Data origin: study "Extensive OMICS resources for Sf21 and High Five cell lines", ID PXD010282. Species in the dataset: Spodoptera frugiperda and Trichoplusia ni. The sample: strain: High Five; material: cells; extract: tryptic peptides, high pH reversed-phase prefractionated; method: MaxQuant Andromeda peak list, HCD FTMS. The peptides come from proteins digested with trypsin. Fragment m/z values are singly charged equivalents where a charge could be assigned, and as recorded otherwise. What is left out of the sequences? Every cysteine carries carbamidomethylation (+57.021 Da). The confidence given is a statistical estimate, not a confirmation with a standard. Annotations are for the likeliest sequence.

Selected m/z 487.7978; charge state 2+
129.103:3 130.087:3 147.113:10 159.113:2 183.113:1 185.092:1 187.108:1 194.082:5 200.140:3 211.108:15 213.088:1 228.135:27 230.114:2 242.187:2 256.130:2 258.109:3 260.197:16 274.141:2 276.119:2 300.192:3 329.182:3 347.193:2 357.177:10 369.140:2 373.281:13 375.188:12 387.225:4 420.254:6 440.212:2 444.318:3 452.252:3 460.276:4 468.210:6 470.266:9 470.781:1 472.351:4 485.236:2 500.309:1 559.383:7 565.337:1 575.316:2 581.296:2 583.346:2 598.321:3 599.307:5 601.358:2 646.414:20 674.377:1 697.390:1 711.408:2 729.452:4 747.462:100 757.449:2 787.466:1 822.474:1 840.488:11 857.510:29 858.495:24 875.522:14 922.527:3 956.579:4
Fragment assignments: y1-H2O (129.10); y1-NH3 (130.09); y1 (147.11); SV-CO internal (159.11); SV internal (187.11); a2 (200.14); b2-NH3 (211.11); b2 (228.14); QT internal (230.11); y2-H2O (242.19); SSV-H2O internal (256.13); TSS-H2O internal (258.11); y2 (260.20); SSV internal (274.14); TSS internal (276.12); SVI internal (300.19); b3 (329.18); y3 (373.28); TSSV internal (375.19); SSVI internal (387.23); y4 (472.35); b5-H2O (485.24); y5 (559.38); y6 (646.41); b7-H2O (697.39); y7-H2O (729.45); y7 (747.46); y8-H2O (857.51); y8-NH3 (858.50); y8 (875.52)
Peptide: VQTSSVIIK
ID confidence: firm, 99%
Competing matches: none
Modifications: none
Chemical formula: C43H79N11O14
Calculated mass: 973.5808 Da
Mass error: +0.3 ppm
Share of listed intensity explained: 77%
Bond coverage: 8 of 8
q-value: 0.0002
Neutral mass: 973.581 Da